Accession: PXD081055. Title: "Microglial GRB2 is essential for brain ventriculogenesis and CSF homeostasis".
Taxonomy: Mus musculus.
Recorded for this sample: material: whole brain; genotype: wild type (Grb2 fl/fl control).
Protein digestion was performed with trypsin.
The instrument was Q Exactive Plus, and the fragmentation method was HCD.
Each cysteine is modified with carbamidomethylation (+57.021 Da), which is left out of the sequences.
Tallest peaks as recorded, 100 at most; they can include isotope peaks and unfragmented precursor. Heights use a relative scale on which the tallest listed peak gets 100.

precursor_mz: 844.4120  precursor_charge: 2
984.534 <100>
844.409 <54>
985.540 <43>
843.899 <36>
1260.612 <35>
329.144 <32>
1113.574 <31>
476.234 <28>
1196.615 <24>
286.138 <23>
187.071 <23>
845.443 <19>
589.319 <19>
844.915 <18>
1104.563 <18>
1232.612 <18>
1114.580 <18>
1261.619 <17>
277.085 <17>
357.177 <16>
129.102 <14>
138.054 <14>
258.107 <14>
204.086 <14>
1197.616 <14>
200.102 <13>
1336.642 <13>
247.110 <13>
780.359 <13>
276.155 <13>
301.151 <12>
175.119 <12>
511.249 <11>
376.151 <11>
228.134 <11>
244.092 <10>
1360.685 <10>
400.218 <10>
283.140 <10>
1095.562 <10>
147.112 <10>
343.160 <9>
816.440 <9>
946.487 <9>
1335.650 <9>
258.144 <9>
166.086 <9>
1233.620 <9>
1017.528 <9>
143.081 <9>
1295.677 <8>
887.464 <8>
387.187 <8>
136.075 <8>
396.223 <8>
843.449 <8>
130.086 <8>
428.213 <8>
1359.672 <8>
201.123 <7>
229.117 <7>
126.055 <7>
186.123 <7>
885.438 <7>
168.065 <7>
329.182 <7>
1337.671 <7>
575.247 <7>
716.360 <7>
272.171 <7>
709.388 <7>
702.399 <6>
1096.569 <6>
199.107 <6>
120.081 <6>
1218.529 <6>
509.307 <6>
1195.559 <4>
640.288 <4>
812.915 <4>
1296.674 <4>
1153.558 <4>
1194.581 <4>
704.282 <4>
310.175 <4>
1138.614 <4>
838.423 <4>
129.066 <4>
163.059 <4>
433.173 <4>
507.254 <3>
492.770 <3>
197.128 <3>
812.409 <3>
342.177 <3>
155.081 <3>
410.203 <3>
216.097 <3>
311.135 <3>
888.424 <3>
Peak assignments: 147.11 = y1 +K, 276.16 = y2 +E, 476.23 = y4 +AE, 589.32 = y5 +L, 702.40 = y6 +L, 816.44 = y7 +N, 984.53 = y9 +PA, 492.77 = y9^2+, 1113.57 = y10 +E, 1260.61 = y11 +M[Oxidation], 1359.67 = y12 +V, 143.08 = b2 +AA, 200.10 = b3 +G, 329.14 = b4 +E, 428.21 = b5 +V, 575.25 = b6 +M[Oxidation], 704.28 = b7 +E, 129.10 = y1-H2O, 130.09 = y1-NH3, 258.14 = y2-H2O, 387.19 = y3-H2O, 1095.56 = y10-H2O, 1196.62 = y11-CH4SO, 1295.68 = y12-CH4SO, 311.14 = b4-H2O, 410.20 = b5-H2O, 511.25 = b6-CH4SO, 640.29 = b7-CH4SO, 1194.58 = b12-H2O, 1195.56 = b12-NH3, 301.15 = a4, 400.22 = a5, 812.41 = parent-CH4SO^2+, 844.41 = parent^2+, 258.11 = internal AGE, 283.14 = internal PAN, 286.14 = internal GEV, 357.18 = internal AGEV, 376.15 = internal EVM[Oxidation], 396.22 = internal PANL, 433.17 = internal GEVM[Oxidation], 509.31 = internal PANLL, 812.92 = parent-CH4SO^2+ iso1, 844.92 = parent^2+ iso1, 985.54 = y9 iso1, 1096.57 = y10-H2O iso1, 1114.58 = y10 iso1, 1197.62 = y11-CH4SO iso1, 1261.62 = y11 iso1, 1296.67 = y12-CH4SO iso1, 1360.69 = y12 iso1
Shortlist:
1. AAGEVM[Oxidation]EPANLLAEEK: firm
PTMs: oxidation on M6
Formula: C71H118N18O27S
Theoretical neutral mass: 1686.8135 Da
Mass error: -2.4 ppm
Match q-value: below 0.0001
Species: Mus musculus
Neutral mass: 1686.809 Da